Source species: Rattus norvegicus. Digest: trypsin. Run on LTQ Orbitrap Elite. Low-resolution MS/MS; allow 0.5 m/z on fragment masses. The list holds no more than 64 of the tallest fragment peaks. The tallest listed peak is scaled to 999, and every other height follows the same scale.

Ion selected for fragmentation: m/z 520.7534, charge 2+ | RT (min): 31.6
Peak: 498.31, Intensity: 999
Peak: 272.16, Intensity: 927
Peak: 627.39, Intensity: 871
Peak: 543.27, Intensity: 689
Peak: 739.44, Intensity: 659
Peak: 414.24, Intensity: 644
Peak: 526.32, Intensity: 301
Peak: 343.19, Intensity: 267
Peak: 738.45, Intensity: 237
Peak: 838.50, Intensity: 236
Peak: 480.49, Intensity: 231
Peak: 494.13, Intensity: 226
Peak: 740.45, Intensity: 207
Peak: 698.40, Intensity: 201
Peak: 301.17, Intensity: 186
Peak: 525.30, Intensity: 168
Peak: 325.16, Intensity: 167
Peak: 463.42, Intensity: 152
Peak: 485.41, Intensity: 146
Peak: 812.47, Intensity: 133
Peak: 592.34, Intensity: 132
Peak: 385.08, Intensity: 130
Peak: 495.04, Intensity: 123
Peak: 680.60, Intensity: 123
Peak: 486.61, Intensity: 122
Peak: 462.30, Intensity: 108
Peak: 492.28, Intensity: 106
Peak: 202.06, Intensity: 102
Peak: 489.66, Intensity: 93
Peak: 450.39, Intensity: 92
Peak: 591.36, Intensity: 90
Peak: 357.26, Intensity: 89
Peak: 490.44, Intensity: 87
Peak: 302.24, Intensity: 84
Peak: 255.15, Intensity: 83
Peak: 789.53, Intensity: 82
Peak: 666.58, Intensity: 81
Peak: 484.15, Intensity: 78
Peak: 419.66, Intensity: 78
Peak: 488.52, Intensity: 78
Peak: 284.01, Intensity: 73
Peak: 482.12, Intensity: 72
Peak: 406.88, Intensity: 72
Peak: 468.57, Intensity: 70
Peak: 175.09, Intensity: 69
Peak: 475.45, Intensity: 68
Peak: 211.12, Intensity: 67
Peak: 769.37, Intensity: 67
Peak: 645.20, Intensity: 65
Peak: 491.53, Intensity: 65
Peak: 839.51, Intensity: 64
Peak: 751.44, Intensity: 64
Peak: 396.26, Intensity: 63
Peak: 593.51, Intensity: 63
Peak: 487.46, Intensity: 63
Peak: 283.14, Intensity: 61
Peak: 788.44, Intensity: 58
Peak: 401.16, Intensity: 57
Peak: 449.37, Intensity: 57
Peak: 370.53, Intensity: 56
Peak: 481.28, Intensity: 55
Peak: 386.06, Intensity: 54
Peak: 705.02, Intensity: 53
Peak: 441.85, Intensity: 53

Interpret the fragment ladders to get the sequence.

The precursor ion (m/z 520.7534, charge 2+) has a neutral mass of 1039.492 Da.

Start at 19.018 (water plus a proton) and follow the y series from the C-terminus:
y1 175.09: +156.07 = R
y2 272.16: +97.07 = P
y3 401.16: +129.00 = E
y4 498.31: +97.15 = P
y5 627.39: +129.08 = E
y6 698.40: +71.01 = A
y7 812.47: +114.07 = N
From the last y ion to the intact peptide (MH+): 228.03 = perhaps D + L/I, or E + V, or M + P, or N + N (order unknown)

b ions: N-terminus first, starting mass one proton (1.007):
b? 343.19: +342.18 = perhaps R + W (order unknown)
b? 414.24: +71.05 = A
b? 543.27: +129.03 = E
b? 769.37: +226.10 = perhaps E + P, or L/I + L/I (order unknown)
The last b ion falls 253.12 short of MH+ minus water, which corresponds to perhaps P + R (order unknown)

From these steps alone: (228.03 Da)NAEPEPR.

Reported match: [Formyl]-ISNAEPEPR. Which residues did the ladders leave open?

228.03 Da is [Formyl]-IS, whose residues add up to 228.111.
The whole peptide comes to 1039.493 Da, against 1039.492 measured.

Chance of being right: 0.85
Fragment matches:
y4+: 498.31
y2+: 272.16
y5+: 627.39
b5+: 543.27
b4+: 414.24
b3+: 343.19
y6+: 698.40
b5-H2O+: 525.30
b3-H2O+: 325.16
y7+: 812.47
y8++: 450.39
y2-NH3+: 255.15
y7++: 406.88
y1+: 175.09
b2-H2O+: 211.12
b7+: 769.37
b7-H2O+: 751.44
b4-H2O+: 396.26
y3+: 401.16